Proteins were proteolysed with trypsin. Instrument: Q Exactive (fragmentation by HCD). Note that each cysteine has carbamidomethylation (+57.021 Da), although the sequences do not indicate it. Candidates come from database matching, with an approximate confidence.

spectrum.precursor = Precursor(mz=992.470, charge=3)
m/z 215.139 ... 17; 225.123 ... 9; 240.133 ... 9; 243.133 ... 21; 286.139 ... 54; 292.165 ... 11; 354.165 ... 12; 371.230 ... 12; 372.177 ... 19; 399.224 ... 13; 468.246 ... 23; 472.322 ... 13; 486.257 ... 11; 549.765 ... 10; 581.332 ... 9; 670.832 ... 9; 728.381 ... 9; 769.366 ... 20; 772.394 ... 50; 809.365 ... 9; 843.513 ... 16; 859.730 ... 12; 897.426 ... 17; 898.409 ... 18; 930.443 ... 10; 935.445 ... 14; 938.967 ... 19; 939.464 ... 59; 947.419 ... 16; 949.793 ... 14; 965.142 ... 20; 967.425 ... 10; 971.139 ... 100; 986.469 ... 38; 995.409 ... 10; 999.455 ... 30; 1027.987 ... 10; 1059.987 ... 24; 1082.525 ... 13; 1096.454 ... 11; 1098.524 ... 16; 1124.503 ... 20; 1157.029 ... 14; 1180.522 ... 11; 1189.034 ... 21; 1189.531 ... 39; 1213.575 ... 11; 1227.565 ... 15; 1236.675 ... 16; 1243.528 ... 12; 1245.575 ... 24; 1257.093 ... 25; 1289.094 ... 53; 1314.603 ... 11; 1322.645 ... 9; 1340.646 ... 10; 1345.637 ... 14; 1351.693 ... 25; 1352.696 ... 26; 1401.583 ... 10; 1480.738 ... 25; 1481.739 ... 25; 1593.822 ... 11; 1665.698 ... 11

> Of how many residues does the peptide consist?
Its length is 26 residues.

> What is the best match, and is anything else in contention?
EGVISLEEGKSM[Oxidation]ETELEVTEGM[Oxidation]RFDK 99%

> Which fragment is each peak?
286.139 [b3], 354.165 [int(LEE-H2O)], 371.230 [a4], 372.177 [int(LEE)], 399.224 [b4], 468.246 [b5-H2O], 486.257 [b5], 549.765 [y9++], 581.332 [b6-H2O], 670.832 [y11++], 728.381 [b7], 769.366 [y6], 809.365 [b15-H2O++], 897.426 [y23+++], 898.409 [y7], 930.443 [y24+++], 967.425 [y16++], 971.139 [prec-CH4SO+++], 986.469 [prec-H2O+++], 999.455 [y8], 1027.987 [y18-CH4SO++], 1059.987 [y18++], 1098.524 [y9], 1124.503 [y19++], 1157.029 [y20-CH4SO++], 1180.522 [y20-NH3++], 1189.034 [y20++], 1189.531 [y20++ isotope], 1213.575 [y21-CH4SO++], 1227.565 [y10], 1245.575 [y21++], 1257.093 [y22-CH4SO++], 1289.094 [y22++], 1322.645 [y11-H2O], 1340.646 [y11], 1345.637 [y23++]